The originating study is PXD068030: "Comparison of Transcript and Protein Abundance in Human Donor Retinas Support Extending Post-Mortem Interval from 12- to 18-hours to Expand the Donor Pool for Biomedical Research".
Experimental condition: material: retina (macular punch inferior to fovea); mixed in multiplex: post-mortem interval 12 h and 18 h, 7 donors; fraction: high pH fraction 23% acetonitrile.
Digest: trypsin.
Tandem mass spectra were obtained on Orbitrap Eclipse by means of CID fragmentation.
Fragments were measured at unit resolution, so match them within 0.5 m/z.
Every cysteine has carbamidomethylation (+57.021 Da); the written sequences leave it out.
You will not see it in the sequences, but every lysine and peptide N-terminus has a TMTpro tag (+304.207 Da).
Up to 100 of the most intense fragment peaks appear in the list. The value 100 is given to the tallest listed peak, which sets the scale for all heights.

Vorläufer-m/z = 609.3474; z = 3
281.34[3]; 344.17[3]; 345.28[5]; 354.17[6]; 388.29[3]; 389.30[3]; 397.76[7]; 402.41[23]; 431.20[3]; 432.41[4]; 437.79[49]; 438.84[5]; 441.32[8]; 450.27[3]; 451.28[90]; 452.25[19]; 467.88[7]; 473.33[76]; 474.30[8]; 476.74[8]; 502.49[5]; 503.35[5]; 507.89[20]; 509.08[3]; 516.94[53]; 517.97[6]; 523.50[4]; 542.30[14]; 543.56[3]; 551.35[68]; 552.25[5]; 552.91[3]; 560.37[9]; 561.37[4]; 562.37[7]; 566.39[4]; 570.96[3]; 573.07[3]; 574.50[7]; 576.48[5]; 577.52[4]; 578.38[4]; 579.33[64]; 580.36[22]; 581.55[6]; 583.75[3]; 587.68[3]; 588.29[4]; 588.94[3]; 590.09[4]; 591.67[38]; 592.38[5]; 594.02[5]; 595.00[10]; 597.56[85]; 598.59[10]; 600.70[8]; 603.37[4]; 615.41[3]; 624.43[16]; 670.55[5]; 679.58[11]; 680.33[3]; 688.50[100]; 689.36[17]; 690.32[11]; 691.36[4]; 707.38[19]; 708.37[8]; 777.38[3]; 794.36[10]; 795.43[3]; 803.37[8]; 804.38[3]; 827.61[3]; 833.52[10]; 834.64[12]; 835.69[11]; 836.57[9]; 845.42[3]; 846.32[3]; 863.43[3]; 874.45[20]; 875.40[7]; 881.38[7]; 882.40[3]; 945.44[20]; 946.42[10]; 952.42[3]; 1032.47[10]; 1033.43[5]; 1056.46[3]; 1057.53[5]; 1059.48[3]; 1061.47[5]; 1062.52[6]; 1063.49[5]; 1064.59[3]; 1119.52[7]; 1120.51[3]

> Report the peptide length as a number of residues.
Length: 12 residues.

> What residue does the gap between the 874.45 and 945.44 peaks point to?
With a residue mass of 71.04, alanine (A) matches the gap of 70.99.

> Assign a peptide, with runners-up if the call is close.
1. GAQELAASSQQK | 99%

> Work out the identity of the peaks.
402.41 [b5^2+]; 437.79 [b6^2+]; 441.32 [y5^2+]; 451.28 [y1]; 452.25 [y1 M+1]; 473.33 [b7^2+]; 476.74 [y6^2+]; 507.89 [b8-H2O^2+]; 516.94 [b8^2+]; 551.35 [b9-H2O^2+]; 560.37 [b9^2+]; 579.33 [y2]; 580.36 [y2 M+1]; 624.43 [b10^2+ or y9-H2O^2+]; 679.58 [b11-H2O^2+]; 688.50 [b11^2+]; 707.38 [y3]; 708.37 [y3 M+1]; 794.36 [y4]; 795.43 [y4 M+1]; 803.37 [b5]; 804.38 [b5 M+1]; 863.43 [y5-H2O]; 874.45 [b6]; 875.40 [b6 M+1]; 881.38 [y5]; 882.40 [y5 M+1]; 945.44 [b7]; 946.42 [b7 M+1]; 952.42 [y6]; 1032.47 [b8]; 1033.43 [b8 M+1]; 1119.52 [b9]; 1120.51 [b9 M+1]

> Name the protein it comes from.
Calcium-binding and coiled-coil domain-containing protein 1 (CALCOCO1, Q9P1Z2), residues 347 to 358.

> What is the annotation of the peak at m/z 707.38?
m/z 707.38 = y3; the last 3 residues (QQK), charge 1+.

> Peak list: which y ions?
y1, y2, y3, y4, y5 and y6.